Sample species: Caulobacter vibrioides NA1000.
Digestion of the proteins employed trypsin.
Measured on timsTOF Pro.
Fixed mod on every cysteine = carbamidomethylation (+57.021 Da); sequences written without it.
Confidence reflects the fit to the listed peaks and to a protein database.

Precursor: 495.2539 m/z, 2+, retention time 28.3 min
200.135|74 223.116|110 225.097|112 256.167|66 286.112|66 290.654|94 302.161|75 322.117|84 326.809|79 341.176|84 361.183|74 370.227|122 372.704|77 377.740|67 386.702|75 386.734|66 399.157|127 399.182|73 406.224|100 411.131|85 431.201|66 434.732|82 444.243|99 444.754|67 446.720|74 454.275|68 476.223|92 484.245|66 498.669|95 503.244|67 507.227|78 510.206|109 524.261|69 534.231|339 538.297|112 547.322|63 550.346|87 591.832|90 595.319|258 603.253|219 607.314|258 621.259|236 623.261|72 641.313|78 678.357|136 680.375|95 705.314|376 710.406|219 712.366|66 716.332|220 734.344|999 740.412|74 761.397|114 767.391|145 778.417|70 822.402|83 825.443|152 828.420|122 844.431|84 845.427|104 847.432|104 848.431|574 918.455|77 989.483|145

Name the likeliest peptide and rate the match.
1. AALLSHSSFG | 0.99

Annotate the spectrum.
534.231 is y5 | 621.259 is y6 | 734.344 is y7 | 847.432 is y8 | 918.455 is y9 | 256.167 is b3 | 680.375 is b7 | 767.391 is b8 | 603.253 is y6-H2O | 716.332 is y7-H2O